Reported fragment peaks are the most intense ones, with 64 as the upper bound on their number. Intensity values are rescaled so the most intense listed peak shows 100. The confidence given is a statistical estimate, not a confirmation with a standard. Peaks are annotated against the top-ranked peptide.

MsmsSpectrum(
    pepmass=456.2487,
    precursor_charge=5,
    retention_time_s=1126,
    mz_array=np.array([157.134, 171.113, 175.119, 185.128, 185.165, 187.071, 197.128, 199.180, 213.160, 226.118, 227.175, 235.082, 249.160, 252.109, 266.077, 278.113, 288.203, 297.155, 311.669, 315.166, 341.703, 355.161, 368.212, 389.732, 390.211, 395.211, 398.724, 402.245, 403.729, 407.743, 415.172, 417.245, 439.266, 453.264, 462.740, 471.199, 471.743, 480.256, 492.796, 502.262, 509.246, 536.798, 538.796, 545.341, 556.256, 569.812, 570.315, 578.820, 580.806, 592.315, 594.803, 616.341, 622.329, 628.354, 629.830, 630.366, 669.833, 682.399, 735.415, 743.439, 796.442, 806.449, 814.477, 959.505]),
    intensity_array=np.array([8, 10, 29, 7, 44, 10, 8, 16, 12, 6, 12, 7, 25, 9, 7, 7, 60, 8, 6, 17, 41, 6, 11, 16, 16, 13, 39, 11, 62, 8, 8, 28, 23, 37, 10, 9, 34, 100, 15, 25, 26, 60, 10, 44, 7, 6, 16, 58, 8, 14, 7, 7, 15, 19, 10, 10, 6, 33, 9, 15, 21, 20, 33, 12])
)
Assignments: 157.134: internal LA-CO; 171.113: internal AV; 175.119: y1; 185.128: internal LA; 187.071: internal GE; 199.180: internal IL-CO; 226.118: b2-H2O; 227.175: internal IL; 252.109: internal NH; 278.113: internal YN; 288.203: y2; 311.669: b5 2+; 341.703: y5 2+; 355.161: b3-NH3; 368.212: b6 2+; 390.211: y6-NH3 2+; 398.724: y6 2+; 403.729: b7 2+; 415.172: internal YNH; 417.245: y3; 453.264: b8 2+; 471.743: y7-NH3 2+; 480.256: y7 2+; 509.246: b4; 536.798: y8 2+; 538.796: b10 2+; 545.341: y4; 592.315: y9-H2O 2+; 594.803: b11-NH3 2+; 622.329: b5; 629.830: y10 2+; 682.399: y5; 735.415: b6; 796.442: y6; 806.449: b7; 959.505: y7
Peptide: DKQHILAVNGEIYNHKELR (secure, 99%)
Calculated mass: 2276.2026 Da
Precursor error: +2.0 ppm
Matched intensity: 66%
Cleavages seen: 15 of 18
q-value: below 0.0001
Protein: asparagine synthase (glutamine-hydrolyzing) (asnB, B6EHL2)
Measured neutral mass: 2276.207 Da

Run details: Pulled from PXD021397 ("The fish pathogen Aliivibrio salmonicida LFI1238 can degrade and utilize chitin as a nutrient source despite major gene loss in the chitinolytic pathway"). organism=Aliivibrio salmonicida LFI1238. The sample: strain: LFI1238; medium: minimal medium with 1% beta-chitin as sole carbon source; time: mid-exponential phase. Protease used: trypsin. Fragmentation was carried out by HCD, with Q Exactive as the instrument.